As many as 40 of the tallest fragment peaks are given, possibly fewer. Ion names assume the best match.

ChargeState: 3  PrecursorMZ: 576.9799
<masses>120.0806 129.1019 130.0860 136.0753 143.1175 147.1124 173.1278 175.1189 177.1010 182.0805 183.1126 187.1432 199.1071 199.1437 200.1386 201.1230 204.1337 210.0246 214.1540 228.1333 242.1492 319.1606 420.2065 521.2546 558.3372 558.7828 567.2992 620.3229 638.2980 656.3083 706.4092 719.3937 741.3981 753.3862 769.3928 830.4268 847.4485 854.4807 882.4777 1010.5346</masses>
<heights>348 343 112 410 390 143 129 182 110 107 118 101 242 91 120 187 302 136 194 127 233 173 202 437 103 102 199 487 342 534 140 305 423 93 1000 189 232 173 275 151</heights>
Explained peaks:
147.11 → y1 +K
204.13 → y2 +G
319.16 → y3 +D
420.21 → y4 +T
521.25 → y5 +T
620.32 → y6 +V
719.39 → y7 +V
847.45 → y8 +Q
656.31 → b6
769.39 → b7 +L
882.48 → b8 +I
1010.53 → b9 +Q
129.10 → y1-H2O
130.09 → y1-NH3
830.43 → y8-NH3
638.30 → b6-H2O
741.40 → a7
854.48 → a8
173.13 → SL-CO internal
183.11 → SL-H2O internal
199.14 → VV internal
200.14 → QV-CO internal
201.12 → SL internal
214.15 → IQ-CO internal
228.13 → QV internal
242.15 → IQ internal
Interpretation: [Carbamidomethyl]-RPNSGSLIQVVTTDGK
Conf.: low
Alternatives: none
Observed mass: 1727.918 Da

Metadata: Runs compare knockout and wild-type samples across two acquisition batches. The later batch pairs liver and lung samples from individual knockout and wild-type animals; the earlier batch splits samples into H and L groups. Recorded for this sample: genotype: wild type; material: liver. Proteins were digested with trypsin. Which fragmentation method? HCD.